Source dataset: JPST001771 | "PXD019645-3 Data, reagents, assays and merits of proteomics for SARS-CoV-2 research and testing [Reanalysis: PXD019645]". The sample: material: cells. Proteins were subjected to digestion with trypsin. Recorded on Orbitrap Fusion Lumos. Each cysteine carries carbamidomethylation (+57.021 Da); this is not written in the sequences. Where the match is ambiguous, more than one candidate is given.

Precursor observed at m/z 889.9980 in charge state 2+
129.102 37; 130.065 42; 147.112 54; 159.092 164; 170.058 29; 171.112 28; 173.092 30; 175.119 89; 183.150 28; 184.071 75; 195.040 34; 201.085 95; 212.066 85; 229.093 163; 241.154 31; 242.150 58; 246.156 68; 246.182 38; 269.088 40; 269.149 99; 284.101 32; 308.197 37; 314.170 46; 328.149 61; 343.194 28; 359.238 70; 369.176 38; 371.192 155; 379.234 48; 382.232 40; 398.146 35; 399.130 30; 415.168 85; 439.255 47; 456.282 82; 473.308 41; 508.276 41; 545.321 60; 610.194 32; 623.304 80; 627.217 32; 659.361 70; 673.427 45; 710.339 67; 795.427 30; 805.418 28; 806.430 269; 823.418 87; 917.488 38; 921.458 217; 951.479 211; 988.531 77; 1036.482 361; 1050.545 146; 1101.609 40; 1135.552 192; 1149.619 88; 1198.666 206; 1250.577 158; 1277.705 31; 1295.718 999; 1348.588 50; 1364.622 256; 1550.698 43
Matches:
* AELGLPPLAEDSIQVVK (prob. 0.99)
Mods: none
Molecular formula: C80H135N19O26
Explained intensity: 37%
Bonds covered: 12 of 16
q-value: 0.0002
Neutral mass: 1777.981 Da
Order not shown by the fragments: A1-E2, E10-D11, S12-I13, Q14-V15
Peak annotations: [(129.102, "y1-H2O+"), (147.112, "y1+"), (173.092, "a2+"), (201.085, "b2+"), (246.182, "y2+"), (308.197, "int(LPP)"), (314.170, "b3+"), (343.194, "a4+"), (371.192, "b4+"), (379.234, "int(PPLA)"), (456.282, "y4-NH3+"), (473.308, "y4+"), (508.276, "int(PPLAE)"), (623.304, "int(PPLAED)"), (673.427, "y6+"), (917.488, "y8+"), (988.531, "y9+"), (1101.609, "y10+"), (1198.666, "y11+"), (1277.705, "y12-H2O+"), (1295.718, "y12+")]
Probably co-isolated: NNWNDVDDFNWLAR (2+), giving y1+ 175.119, b2+ 229.093, y2+ 246.156, y3+ 359.238, y4+ 545.321, y5+ 659.361, y6+ 806.430, y7+ 921.458, y8+ 1036.482, y9+ 1135.552, y10+ 1250.577, y11+ 1364.622, y12+ 1550.698